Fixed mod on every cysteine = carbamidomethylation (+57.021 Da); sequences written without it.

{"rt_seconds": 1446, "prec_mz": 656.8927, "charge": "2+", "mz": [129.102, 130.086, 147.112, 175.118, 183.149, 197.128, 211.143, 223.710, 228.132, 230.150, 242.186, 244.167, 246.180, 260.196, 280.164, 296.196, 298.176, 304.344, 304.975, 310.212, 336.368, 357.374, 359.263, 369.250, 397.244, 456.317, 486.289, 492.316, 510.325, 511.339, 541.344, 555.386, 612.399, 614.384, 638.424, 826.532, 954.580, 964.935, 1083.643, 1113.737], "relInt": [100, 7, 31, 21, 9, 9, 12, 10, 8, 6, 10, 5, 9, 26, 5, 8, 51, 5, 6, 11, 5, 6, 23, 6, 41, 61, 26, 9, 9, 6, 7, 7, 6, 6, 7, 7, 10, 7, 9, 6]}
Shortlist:
1. TKEGAVLKPELK [0.99]
Mods: none
Chemical formula: C59H105N15O18
Precursor error: -4.1 ppm
Source protein: Proteasome adapter and scaffold protein ECM29 (Ecpas, Q6PDI5)
Taxon: Mus musculus
Measured neutral mass: 1311.771 Da
Order not fixed by the main ion series: T1-K2, G4-A5, V6-L7, P9-E10
Peak assignments: y(1) (147.112) | y(2) (260.196) | y(4) (486.289) | y(5) (614.384) | y(7) (826.532) | y(9) (954.580) | y(10) (1083.643) | b(2) (230.150) | y(1)-H2O (129.102) | y(1)-NH3 (130.086) | y(2)-H2O (242.186) | int GAV (228.132)

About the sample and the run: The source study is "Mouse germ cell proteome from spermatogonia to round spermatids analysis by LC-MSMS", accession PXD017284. Source organism: Mus musculus. The sample: material: male germ cells; fraction: fraction 3. Proteins were digested with trypsin. Fragmentation was carried out by HCD, with Q Exactive HF as the instrument.